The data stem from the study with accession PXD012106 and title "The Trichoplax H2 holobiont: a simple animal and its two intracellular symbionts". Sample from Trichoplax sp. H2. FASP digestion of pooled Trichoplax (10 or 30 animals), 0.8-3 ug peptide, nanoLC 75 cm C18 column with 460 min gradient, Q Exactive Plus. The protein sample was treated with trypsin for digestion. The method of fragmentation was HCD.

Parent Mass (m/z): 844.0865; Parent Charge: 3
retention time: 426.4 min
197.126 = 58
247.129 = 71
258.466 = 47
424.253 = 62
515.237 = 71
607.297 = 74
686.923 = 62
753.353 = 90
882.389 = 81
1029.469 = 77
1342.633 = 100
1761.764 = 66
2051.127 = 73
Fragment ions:
y2: 247.13
b8: 882.39
b9: 1029.47
b9 2+: 515.24
b11 2+: 607.30
b12: 1342.63
b13 2+: 753.35
int NPVI: 424.25
Candidates, best first:
- SRPDDPVDFLAEYLLQNNPVID (confidence 0.90)
Precursor mass error: -0.4 ppm; Intensity explained: 67%; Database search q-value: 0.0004; From protein: Adenylate kinase 7 (TRIADDRAFT_52831, B3RKN2); Position in protein: 682-703; Order not fixed by the main ion series: S1-D8, L10-A11, L14-V20, I21-D22